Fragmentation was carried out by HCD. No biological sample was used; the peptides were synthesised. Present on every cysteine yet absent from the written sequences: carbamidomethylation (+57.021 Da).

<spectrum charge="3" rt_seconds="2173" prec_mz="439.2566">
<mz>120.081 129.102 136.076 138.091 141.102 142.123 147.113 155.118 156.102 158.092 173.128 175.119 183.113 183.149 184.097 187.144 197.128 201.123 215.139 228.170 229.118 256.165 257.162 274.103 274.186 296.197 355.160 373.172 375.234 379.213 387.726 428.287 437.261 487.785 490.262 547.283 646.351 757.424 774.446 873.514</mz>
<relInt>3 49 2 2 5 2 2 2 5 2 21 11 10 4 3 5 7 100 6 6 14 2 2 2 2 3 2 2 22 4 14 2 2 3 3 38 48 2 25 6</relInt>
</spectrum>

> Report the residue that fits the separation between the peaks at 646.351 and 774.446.
The spacing comes out at 128.095. That corresponds to lysine (K), residue mass 128.095.

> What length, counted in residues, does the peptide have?
Peptide length = 12 residues.

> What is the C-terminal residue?
R = arginine.

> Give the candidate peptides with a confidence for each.
DLLTVKVGDTVR [0.99]

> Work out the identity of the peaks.
201.123 is a2; 646.351 is y6; 547.283 is y5; 774.446 is y7; 375.234 is y3; 387.726 is y7 2+; 229.118 is b2; 175.119 is y1; 197.128 is internal-LT-H2O; 873.514 is y8; 215.139 is internal-LT; 228.170 is internal-VK; 187.144 is internal-LT-CO; 379.213 is y7-NH3 2+; 490.262 is y4; 487.785 is y9 2+; 373.172 is internal-VGDT; 274.186 is y2; 428.287 is internal-TVKV; 437.261 is y8 2+; 757.424 is y7-NH3; 257.162 is y2-NH3; 158.092 is y1-NH3; 274.103 is internal-GDT

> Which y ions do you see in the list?
y1, y2, y3, y4, y5, y6, y7, y8 and y9.

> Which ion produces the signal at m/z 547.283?
The ion at m/z 547.283 is y5, corresponding to the last 5 residues (GDTVR), charge 1+.

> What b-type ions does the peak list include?
b2.

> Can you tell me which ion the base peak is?
The ion at m/z 201.123 is a2, corresponding to the first 2 residues (DL), charge 1+, minus CO.